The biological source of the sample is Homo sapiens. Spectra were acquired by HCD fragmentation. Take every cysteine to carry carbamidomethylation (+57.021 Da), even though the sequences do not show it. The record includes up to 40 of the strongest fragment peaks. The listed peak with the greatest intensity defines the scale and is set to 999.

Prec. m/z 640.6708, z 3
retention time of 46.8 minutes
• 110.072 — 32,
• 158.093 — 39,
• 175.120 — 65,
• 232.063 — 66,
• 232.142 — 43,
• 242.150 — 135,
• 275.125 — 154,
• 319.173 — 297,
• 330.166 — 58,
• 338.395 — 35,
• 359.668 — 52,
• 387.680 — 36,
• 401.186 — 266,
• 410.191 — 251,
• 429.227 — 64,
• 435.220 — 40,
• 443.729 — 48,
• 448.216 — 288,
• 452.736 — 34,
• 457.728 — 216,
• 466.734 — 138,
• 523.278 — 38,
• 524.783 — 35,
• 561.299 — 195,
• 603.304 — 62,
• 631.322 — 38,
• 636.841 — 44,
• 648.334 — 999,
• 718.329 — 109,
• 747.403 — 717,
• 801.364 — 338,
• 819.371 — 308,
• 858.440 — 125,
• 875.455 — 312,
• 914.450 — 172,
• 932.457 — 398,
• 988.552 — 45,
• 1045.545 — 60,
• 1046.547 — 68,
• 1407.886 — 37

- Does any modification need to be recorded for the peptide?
  No, nothing to report.

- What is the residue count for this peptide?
  17 residues long.

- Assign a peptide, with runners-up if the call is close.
  HHSQLDTLIQVSIESGR
Assignment confidence: high, 99%

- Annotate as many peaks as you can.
  110.072	H immonium
158.093	y1-NH3
175.120	y1
232.142	y2
242.150	internal QL
275.125	b2
319.173	y3
330.166	internal LDT
359.668	b6^2
401.186	b7-H2O^2
410.191	b7^2
429.227	y8-H2O^2
448.216	y4
457.728	b8-H2O^2
466.734	b8^2
523.278	b9^2
561.299	y5
603.304	b5
636.841	b11^2
648.334	y6
718.329	b6
747.403	y7
801.364	b7-H2O
819.371	b7
858.440	y8-NH3
875.455	y8
914.450	b8-H2O
932.457	b8
988.552	y9
1045.545	b9
1046.547	b9 M+1

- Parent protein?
  ADP-ribosylhydrolase ARH1 (ADPRH, P54922), residues 144 to 160.

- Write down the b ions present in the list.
  b2, b5, b6, b7, b8, b9 and b11.